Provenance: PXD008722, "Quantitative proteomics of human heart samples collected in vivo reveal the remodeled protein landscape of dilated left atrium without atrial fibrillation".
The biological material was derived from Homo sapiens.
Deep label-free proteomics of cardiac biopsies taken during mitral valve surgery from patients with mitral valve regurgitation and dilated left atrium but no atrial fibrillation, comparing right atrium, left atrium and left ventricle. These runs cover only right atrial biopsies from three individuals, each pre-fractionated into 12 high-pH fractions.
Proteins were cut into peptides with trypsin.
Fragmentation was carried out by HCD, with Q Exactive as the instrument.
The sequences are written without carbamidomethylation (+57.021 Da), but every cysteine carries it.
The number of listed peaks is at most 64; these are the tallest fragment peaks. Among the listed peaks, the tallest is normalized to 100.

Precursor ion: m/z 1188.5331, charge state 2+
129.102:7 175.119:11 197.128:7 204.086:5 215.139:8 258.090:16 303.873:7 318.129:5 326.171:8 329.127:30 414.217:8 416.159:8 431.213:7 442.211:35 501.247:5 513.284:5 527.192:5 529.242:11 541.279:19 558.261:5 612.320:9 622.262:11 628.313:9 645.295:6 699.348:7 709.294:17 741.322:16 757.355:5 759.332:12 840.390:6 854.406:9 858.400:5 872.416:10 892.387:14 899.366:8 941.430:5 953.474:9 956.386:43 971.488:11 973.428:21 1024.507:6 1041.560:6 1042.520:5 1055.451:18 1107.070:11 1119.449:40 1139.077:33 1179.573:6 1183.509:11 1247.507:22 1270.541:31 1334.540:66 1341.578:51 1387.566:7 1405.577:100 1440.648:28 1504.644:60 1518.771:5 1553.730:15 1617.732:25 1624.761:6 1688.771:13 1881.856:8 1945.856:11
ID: LTESPCALVASQYGW[Trp->Kynurenin]SGNM[Oxidation]ER
Est. probability: 90%
Mods: oxidation to kynurenine on W15 and oxidation on M19; Formula: C99H154N28O36S2; Calculated monoisotopic mass: 2375.0522 Da; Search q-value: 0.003; Protein: Endoplasmin (HSP90B1, P14625); Residues: 640-660; Taxon: Homo sapiens; Residues the ladder does not order: L1-T2, E3-S4, P5-C6, G17-E20
Fragment annotation: y1 at 175.119, b2-H2O at 197.128, b2 at 215.139, int(PC) at 258.090, int(TES) at 318.129, b3-H2O at 326.171, int(PCA) at 329.127, int(SPCA) at 416.159, b4 at 431.213, int(PCAL) at 442.211, int(PCALV) at 541.279, y5-CH4SO at 558.261, int(PCALVA) at 612.320, y5 at 622.262, y6-CH4SO at 645.295, y6 at 709.294, b7-H2O at 741.322, b7 at 759.332, b8-H2O at 854.406, b8 at 872.416, y8-CH4SO at 892.387, y7 at 899.366, y17-CH4SO++ at 941.430, b9-H2O at 953.474, y8 at 956.386, b9 at 971.488, y17++ at 973.428, b10-H2O at 1024.507, b10 at 1042.520, y9-CH4SO at 1055.451, y9 at 1119.449, y10-CH4SO at 1183.509, y10 at 1247.507, y11-CH4SO at 1270.541, y11 at 1334.540, y12-CH4SO at 1341.578, y12-H2O at 1387.566, y12 at 1405.577, y13-CH4SO at 1440.648, y13 at 1504.644, y14-CH4SO at 1553.730, y14 at 1617.732, y15-CH4SO at 1624.761, y15 at 1688.771, y17-CH4SO at 1881.856, y17 at 1945.856